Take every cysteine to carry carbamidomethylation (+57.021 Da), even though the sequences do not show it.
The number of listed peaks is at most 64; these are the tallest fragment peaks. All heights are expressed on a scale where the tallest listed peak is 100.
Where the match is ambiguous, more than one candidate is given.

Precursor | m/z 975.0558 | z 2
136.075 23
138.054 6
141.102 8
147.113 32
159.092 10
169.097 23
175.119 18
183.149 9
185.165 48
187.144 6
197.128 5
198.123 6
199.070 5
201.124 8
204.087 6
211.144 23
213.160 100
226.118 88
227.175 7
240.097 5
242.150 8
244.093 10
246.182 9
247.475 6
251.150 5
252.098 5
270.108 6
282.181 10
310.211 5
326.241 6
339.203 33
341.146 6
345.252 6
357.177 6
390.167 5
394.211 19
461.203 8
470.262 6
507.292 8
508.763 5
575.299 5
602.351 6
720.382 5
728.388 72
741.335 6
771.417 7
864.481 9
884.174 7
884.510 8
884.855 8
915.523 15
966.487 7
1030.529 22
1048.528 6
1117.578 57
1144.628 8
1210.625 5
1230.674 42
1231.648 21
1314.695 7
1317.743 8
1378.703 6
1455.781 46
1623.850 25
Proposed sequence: LVLPAPQISDAELQEVVK
Posterior probability: 99%
Chemical formula: C88H149N21O28; Intensity explained: 73%; Backbone bonds with an ion: 11 of 17; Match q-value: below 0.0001; Precursor neutral mass: 1948.097 Da
Fragment ions: 147.11 y1, 246.18 y2, 345.25 y3, 602.35 y5, 915.52 y8, 1030.53 y9, 1117.58 y10, 1230.67 y11, 1455.78 y13, 728.39 y13++, 1623.85 y15, 213.16 b2, 326.24 b3, 185.17 a2, 141.10 int PA-CO, 169.10 int PA, 183.15 int LP-CO, 198.12 int PQ-CO, 201.12 int IS, 211.14 int LP, 226.12 int PQ, 242.15 int QI, 282.18 int LPA, 310.21 int VLP, 339.20 int PQI, 357.18 int QEV, 394.21 int PAPQ, 470.26 int LQEV, 507.29 int PAPQI

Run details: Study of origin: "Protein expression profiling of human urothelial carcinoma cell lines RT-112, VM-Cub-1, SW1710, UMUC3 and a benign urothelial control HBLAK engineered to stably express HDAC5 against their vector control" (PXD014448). Sample origin: Homo sapiens. The digest was prepared with trypsin. Acquisition: HCD on Q Exactive.